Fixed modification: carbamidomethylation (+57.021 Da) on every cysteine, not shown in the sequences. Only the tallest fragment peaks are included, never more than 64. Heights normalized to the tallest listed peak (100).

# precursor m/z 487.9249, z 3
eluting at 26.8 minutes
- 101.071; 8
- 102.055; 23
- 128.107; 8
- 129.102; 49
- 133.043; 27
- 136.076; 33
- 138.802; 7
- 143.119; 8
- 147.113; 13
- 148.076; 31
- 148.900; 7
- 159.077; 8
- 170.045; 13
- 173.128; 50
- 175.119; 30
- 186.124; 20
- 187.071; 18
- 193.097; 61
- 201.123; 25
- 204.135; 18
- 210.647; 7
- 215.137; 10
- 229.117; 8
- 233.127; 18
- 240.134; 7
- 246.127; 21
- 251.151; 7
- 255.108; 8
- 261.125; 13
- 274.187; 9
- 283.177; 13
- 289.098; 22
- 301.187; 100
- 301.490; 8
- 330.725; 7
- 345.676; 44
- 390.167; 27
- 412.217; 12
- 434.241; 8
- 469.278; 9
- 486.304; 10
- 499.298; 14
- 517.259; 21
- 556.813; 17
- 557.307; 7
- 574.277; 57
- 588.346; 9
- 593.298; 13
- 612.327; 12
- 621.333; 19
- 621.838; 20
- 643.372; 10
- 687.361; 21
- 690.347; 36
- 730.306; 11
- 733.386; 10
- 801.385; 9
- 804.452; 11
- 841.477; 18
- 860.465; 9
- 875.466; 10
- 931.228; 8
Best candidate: GKTVTVGEPYEPGK
Posterior probability: 99%
Formula: C65H104N16O22
Monoisotopic mass: 1460.7511 Da
Precursor mass error: +1.2 ppm
Explained intensity: 37%
Backbone bonds with an ion: 7 of 13
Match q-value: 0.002
Order not fixed by the main ion series: G1-K2, T3-G7, Y10-E11
Annotated peaks:
* 102.055 = imm E
* 129.102 = y_1-H2O
* 136.076 = imm Y
* 147.113 = y_1
* 186.124 = b_2
* 204.135 = y_2
* 283.177 = y_3-H2O
* 301.187 = y_3
* 345.676 = y_6(2+)
* 390.167 = int. EPY
* 412.217 = y_4-H2O
* 469.278 = b_5-H2O
* 593.298 = y_5
* 643.372 = b_7
* 690.347 = y_6
* 801.385 = y_7-H2O

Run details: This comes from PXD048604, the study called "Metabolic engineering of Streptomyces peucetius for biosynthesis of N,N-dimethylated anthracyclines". Sample species: Streptomyces peucetius subsp. caesius. Proteins were proteolysed with trypsin. The instrument was Q Exactive HF, and the fragmentation method was HCD.